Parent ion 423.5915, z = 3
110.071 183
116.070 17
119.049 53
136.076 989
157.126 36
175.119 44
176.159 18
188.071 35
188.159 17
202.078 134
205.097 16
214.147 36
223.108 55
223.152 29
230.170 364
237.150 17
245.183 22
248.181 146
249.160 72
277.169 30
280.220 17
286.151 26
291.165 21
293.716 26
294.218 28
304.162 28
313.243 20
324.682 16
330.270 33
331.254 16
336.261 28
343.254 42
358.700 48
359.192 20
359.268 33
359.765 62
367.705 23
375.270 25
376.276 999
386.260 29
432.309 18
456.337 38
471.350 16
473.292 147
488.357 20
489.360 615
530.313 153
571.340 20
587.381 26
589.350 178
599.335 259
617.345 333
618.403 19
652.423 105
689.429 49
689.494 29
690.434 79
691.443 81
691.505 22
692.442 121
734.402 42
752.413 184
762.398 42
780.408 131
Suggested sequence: K(+229.16)DGSYIK(+229.16) (60%)
Precursor neutral mass: 1267.753 Da
Assignments:
376.276,y_1
489.360,y_2
245.183,y_2^2
652.423,y_3
473.292,b_2
237.150,b_2^2
530.313,b_3
617.345,b_4
780.408,b_5
471.350,y_2-H2O
599.335,b_4-H2O
762.398,b_5-H2O
330.270,a_1
589.350,a_4
752.413,a_5
136.076,Imm-Y
230.170,cleaved tag

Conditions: Source organism: Chryseobacterium sp. P567. Sample conditions: strain: WX1; material: cells; time: 24 h; medium: doxycycline degradation medium. The peptides result from digestion with trypsin. Instrument used: Orbitrap Exploris 480. Fragmentation used: HCD.